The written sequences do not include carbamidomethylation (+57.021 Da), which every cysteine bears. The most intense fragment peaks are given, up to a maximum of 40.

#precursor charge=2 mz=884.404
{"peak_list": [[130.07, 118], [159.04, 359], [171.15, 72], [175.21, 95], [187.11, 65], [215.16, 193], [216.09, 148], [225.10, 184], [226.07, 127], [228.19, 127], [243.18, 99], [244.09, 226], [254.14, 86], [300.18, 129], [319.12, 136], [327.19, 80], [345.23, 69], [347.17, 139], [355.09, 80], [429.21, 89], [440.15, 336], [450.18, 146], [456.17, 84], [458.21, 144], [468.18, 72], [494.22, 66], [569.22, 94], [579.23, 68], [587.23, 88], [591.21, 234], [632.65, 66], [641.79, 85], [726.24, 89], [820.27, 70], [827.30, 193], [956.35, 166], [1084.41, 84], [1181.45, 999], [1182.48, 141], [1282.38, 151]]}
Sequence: ELGWTPQETFESGMR (almost certain)
Backbone bonds with an ion: 12 of 14
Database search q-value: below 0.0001
Neutral mass: 1766.793 Da
Order not fixed by the main ion series: S12-M14
Annotation: y1 +R = 175.21, y4 +SGM = 450.18, y5 +E = 579.23, y6 +F = 726.24, y7 +T = 827.30, y8 +E = 956.35, y9 +Q = 1084.41, y10 +P = 1181.45, y10++ = 591.21, y11 +T = 1282.38, y11++ = 641.79, y14++ +LGW = 820.27, b2 +EL = 243.18, b3 +G = 300.18, b5 +WT = 587.23, y3-H2O = 345.23, y11-H2O++ = 632.65, b2-H2O = 225.10, b4-H2O = 468.18, b5-H2O = 569.22, a2 = 215.16, a4 = 458.21, imm(W) = 159.04, y10 iso1 = 1182.48

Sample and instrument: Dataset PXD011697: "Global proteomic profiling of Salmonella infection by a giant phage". Taxon: Salmonella phage SPN3US. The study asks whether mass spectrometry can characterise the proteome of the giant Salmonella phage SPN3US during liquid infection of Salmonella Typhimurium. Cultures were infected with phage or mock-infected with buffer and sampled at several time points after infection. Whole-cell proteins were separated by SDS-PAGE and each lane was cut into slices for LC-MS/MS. The sample: material: cells; medium: M9CA medium with glucose. Proteins were proteolysed with trypsin. Recorded on Orbitrap Fusion Lumos. Fragment masses are of low resolution, good to about 0.5 m/z.